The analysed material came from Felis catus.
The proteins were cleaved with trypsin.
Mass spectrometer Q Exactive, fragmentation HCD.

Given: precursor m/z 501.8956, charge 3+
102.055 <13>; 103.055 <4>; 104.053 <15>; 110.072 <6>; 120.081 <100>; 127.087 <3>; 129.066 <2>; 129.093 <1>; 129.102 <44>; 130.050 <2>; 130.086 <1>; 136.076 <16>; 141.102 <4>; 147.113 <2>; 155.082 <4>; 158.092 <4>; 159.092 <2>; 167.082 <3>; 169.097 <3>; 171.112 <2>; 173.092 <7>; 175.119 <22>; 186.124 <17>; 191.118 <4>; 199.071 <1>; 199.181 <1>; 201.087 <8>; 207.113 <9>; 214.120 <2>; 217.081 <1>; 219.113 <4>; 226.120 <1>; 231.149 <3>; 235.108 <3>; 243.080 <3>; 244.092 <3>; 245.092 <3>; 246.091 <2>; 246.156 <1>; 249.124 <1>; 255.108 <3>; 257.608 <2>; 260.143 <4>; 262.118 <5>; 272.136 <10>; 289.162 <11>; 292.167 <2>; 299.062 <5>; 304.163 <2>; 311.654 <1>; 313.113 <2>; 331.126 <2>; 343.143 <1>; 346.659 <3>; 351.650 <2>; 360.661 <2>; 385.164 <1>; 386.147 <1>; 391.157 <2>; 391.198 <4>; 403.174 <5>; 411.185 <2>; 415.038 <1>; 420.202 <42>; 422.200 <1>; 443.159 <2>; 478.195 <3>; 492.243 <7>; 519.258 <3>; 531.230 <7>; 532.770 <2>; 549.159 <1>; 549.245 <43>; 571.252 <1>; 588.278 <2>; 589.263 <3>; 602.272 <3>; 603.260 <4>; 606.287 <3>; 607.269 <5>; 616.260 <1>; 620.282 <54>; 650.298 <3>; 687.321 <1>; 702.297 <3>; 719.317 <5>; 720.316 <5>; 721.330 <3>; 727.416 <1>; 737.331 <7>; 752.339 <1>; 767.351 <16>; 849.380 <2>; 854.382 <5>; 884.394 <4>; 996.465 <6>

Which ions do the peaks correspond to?
y1 (175.119), y2 (289.162), y3 (420.202), y4 (549.245), y5 (620.282), y6 (767.351), y7 (854.382), b2 (260.143), b5 (650.298), b6 (737.331), b7 (884.394), y1-NH3 (158.092), y2-NH3 (272.136), y3-NH3 (403.174), y4-H2O (531.230), y5-H2O (602.272), y5-NH3 (603.260), b6-H2O (719.317), prec^2+ (752.339), internal AE-CO (173.092), internal FA-CO (191.118), internal ES-H2O (199.071), internal AE (201.087), internal SF-CO (207.113), internal ES (217.081), internal FA (219.113), internal SF (235.108), internal NE (244.092), internal MN (246.091), internal FN (262.118), internal NES-H2O (313.113), internal NES (331.126), internal FNES (478.195), internal KFNE (519.258), imm E (102.055), imm M (104.053), imm F (120.081)

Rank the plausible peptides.
MKFNESFAEMNR (prob. 0.98)

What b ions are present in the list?
b2, b5, b6 and b7.